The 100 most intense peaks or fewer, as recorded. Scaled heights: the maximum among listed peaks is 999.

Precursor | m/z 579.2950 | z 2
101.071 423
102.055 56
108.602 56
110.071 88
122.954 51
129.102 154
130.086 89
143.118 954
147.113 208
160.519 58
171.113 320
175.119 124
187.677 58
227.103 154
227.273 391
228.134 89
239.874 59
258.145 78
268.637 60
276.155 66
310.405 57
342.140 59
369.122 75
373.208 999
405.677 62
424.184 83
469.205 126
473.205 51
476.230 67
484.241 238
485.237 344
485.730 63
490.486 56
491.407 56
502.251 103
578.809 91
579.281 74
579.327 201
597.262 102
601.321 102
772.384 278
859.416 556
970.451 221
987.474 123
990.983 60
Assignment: AVQSGNVEPEK
Probability: 99%
Next best: none
Modified residues: none; Elemental formula: C48H80N14O19; Explained intensity: 72%; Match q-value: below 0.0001; Residues whose order the peaks leave open: A1-V2, G5-N6
Fragment matches: 101.07 = Q immonium, 102.06 = E immonium, 129.10 = y1-H2O, 130.09 = y1-NH3, 143.12 = a2, 147.11 = y1, 171.11 = b2, 227.10 = EP internal, 228.13 = VQ internal, 258.15 = y2-H2O, 276.16 = y2, 373.21 = y3, 484.24 = y4-H2O, 485.24 = y9-H2O(2+), 485.73 = y9-NH3(2+), 502.25 = y4, 601.32 = y5, 772.38 = y7, 859.42 = y8, 970.45 = y9-NH3, 987.47 = y9

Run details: enzyme=trypsin. Fragmentation = HCD.